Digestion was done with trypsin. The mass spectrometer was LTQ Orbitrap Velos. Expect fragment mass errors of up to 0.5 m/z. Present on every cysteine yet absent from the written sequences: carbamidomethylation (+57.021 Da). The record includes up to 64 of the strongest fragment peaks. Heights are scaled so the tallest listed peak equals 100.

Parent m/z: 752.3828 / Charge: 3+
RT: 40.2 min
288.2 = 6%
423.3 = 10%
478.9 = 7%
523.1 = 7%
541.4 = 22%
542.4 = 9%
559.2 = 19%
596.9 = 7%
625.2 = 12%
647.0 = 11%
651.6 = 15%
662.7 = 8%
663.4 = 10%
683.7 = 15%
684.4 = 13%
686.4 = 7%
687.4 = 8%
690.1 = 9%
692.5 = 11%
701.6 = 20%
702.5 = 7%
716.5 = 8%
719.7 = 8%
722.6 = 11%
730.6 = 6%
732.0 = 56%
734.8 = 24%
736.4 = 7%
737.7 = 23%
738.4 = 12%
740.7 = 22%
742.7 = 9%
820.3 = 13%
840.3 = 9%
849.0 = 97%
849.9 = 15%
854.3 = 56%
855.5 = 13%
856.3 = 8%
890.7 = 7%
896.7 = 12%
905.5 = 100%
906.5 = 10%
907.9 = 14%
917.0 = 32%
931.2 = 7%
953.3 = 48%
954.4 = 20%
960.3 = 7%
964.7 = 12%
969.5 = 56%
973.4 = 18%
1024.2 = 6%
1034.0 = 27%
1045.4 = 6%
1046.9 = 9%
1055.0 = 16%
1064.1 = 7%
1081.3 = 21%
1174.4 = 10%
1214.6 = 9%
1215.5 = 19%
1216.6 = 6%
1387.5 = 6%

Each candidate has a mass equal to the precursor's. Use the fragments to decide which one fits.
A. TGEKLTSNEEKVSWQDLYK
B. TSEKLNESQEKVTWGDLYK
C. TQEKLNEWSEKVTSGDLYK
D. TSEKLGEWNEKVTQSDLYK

Candidate D. Matched fragment ions of the b and y series: 7 for A, 12 for B, 7 for C and 22 for D.

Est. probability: 99%
Marked peaks:
ion	m/z
y3	423.3
b9 2+	523.1
b5	559.2
y5	625.2
b11 2+	651.6
y11 2+	662.7
b12-H2O 2+	692.5
b12 2+	701.6
b13-H2O 2+	742.7
y13 2+	820.3
y14 2+	849.0
y7	854.3
y7 13C	855.5
y15 2+	905.5
b16-H2O 2+	907.9
b16 2+	917.0
b8	931.2
y8	953.3
y8 13C	954.4
y16-H2O 2+	960.3
y16 2+	969.5
b17 2+	973.4
y17 2+	1034.0
b9	1045.4
b18 2+	1055.0
y9	1081.3
b10	1174.4